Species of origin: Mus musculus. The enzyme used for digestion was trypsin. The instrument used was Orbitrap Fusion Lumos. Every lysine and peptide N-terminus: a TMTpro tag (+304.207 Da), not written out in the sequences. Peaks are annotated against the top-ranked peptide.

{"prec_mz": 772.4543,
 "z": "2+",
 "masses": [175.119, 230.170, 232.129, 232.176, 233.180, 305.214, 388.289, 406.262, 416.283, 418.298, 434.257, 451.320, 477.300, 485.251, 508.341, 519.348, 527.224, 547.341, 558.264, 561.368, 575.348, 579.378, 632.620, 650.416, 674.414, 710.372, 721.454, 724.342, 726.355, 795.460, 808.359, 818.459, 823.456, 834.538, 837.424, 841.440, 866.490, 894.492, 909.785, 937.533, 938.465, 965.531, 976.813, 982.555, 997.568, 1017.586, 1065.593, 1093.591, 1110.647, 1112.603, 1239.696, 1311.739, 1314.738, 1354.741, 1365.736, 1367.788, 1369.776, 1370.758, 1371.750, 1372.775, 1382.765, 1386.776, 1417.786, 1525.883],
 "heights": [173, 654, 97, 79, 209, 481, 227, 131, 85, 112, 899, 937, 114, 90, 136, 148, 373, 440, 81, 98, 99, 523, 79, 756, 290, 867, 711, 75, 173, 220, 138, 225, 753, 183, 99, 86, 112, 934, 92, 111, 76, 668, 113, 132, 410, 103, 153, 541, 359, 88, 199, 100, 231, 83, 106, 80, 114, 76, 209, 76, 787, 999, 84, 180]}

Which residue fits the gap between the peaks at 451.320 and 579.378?
The separation is 128.058, consistent with glutamine (Q) at residue mass 128.059.

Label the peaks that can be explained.
m/z 305.214: whole tag
m/z 406.262: a1
m/z 434.257: b1
m/z 451.320: y1
m/z 519.348: a2
m/z 547.341: b2
m/z 561.368: y2-H2O
m/z 579.378: y2
m/z 650.416: y3
m/z 710.372: b3
m/z 721.454: y4
m/z 795.460: a4
m/z 823.456: b4
m/z 834.538: y5
m/z 894.492: b5
m/z 937.533: a6
m/z 965.531: b6
m/z 997.568: y6
m/z 1065.593: a7
m/z 1093.591: b7
m/z 1110.647: y7

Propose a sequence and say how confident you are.
EIM(+31.99)IAAQK
P(correct): 90%

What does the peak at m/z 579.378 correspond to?
The peak at m/z 579.378 is y2: the last 2 residues (QK), charge 1+.

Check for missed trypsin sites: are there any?
No missed cleavages.

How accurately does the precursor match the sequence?
Calculation gives m/z 772.4541, hence an error of +0.3 ppm.

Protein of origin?
Cytochrome c oxidase subunit 5B, mitochondrial (Cox5b, P19536), residues 49 to 56; the same sequence is also encoded elsewhere (other genes: 1).